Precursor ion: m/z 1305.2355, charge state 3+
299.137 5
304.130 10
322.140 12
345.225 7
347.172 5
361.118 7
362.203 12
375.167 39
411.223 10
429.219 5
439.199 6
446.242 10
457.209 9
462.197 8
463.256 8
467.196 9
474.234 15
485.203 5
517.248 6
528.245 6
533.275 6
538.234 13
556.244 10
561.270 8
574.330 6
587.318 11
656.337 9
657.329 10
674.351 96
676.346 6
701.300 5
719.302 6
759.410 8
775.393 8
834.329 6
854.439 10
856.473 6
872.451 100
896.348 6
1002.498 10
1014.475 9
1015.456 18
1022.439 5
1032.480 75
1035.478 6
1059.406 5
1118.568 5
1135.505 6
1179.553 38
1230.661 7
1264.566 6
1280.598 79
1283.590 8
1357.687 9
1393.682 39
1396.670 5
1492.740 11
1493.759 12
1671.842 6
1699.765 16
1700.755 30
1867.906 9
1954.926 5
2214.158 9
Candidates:
* AYSYAYDDQSSTFTC[Carbamidomethyl]AESPNYVITFC[Carbamidomethyl]PTPNTSQK | 90%
Molecular formula: C171H245N41O61S2
Calculated mass: 3912.6771 Da
Error: +1.9 ppm
Intensity explained: 74%
Source protein: At1g75800/T4O12_2 (At1g75800, Q9LQT4)
Protein positions: 222-255
Peak identities:
  299.137 internal-SPN
  304.130 b3-H2O
  322.140 b3
  361.118 internal-C[Carbamidomethyl]AE
  362.203 y3
  375.167 internal-PNY
  457.209 a4
  462.197 internal-SPNY
  463.256 y4
  467.196 b4-H2O
  474.234 internal-PNYV
  485.203 b4
  528.245 a5
  538.234 b5-H2O
  556.244 b5
  587.318 internal-PNYVI
  656.337 y6-H2O
  657.329 y6-NH3
  674.351 y6
  701.300 b6-H2O
  719.302 b6
  775.393 y7
  834.329 b7
  854.439 y8-H2O
  872.451 y8
  1014.475 y9-H2O
  1015.456 y9-NH3
  1032.480 y9
  1059.406 b9-H2O
  1179.553 y10
  1280.598 y11
  1393.682 y12
  1492.740 y13

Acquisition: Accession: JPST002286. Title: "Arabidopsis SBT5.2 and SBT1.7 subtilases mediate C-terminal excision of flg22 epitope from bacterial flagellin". Recorded for this sample: organism: Arabidopsis thaliana; strain: Columbia; material: submerged culture medium; genotype: wild type; medium: B5 liquid medium with 1% sucrose; extract: Lys-C/trypsin digest. The proteins underwent trypsin digestion. For these measurements the instrument was Q Exactive and fragmentation was done by HCD.